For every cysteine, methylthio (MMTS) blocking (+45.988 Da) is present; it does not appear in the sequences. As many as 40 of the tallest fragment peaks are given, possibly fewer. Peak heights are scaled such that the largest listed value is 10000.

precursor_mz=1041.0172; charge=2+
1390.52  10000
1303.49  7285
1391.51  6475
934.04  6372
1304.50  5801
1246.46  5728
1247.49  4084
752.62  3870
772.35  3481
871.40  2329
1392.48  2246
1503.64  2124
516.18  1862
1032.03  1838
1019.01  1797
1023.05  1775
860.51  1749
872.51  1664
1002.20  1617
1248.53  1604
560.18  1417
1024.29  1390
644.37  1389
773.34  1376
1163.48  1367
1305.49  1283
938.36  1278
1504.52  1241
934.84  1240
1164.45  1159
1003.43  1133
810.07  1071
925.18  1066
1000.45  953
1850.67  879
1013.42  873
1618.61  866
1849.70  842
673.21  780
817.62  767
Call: TIFTDISGPFMVQQHFGR (near certain)
Modified residues: none | Calculated mass: 2080.0200 Da | Error: -0.1 ppm | Explained intensity: 78% | Backbone bonds with an ion: 12 of 17 | Precursor neutral mass: 2080.020 Da | Order not shown by the fragments: T1-I2, P9-M11, H15-F16, G17-R18
Peak labels: y4 516.18 | b5-H2O 560.18 | y5 644.37 | b6-H2O 673.21 | y13 2+ 752.62 | y6 772.35 | y6 isotope 773.34 | y14 2+ 810.07 | y15 2+ 860.51 | y7 871.40 | y7 isotope 872.51 | y16 2+ 934.04 | p-H2O 2+ 1032.03 | y10 1246.46 | y10 isotope 1247.49 | y11 1303.49 | y11 isotope 1304.50 | y12 1390.52 | y12 isotope 1391.51 | y13 1503.64 | y13 isotope 1504.52 | y14 1618.61 | b16 1849.70 | b16 isotope 1850.67

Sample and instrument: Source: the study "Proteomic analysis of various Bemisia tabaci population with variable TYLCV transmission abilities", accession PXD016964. The sample originates from Bemisia tabaci. Sample details: material: whole adult insects; medium: cotton seedlings. For digestion, trypsin was used. Instrument for these spectra: LTQ Orbitrap Velos. Expect fragment mass errors of up to 0.5 m/z.